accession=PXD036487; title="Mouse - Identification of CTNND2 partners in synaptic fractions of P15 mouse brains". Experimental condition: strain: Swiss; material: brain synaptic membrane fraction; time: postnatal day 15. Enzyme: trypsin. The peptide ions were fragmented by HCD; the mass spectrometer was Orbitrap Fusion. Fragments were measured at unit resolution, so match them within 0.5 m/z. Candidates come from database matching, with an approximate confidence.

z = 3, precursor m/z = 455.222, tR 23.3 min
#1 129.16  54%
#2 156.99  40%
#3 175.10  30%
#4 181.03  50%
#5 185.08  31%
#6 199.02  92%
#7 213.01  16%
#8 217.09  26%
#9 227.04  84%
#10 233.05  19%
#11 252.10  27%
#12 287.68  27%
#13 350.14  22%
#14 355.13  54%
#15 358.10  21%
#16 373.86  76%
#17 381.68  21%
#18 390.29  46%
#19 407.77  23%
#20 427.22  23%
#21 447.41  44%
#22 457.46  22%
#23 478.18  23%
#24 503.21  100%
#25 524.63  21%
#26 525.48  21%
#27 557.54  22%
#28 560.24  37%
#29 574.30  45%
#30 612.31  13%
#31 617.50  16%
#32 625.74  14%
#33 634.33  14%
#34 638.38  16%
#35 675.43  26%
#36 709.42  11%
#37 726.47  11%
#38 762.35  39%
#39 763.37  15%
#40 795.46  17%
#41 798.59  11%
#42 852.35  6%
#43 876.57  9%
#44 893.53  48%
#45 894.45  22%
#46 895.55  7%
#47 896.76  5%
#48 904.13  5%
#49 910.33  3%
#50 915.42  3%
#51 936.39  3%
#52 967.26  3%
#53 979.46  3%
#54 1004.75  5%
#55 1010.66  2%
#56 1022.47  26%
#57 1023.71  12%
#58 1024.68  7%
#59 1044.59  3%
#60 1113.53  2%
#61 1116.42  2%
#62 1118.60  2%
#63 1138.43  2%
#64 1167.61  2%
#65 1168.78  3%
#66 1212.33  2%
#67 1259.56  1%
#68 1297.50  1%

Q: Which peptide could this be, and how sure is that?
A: {"EDPEMSTALSRK": "almost certain"}

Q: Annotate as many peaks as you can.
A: y1-H2O+ = 129.16, a2+ = 217.09, b2-H2O+ = 227.04, y4++ = 252.10, y5++ = 287.68, y10+++ = 373.86, y7++ = 381.68, y3+ = 390.29, y8++ = 447.41, y4+ = 503.21, y10++ = 560.24, y5+ = 574.30, y11++ = 617.50, y6+ = 675.43, y7+ = 762.35, y7+ 13C = 763.37, y8+ = 893.53, y8+ 13C = 894.45, y9+ = 1022.47

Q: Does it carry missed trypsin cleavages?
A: Missed cleavage count: 1; located after R11.

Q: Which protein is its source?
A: Protein FAM131B (Fam131b, Q3TY60), residues 300 to 311.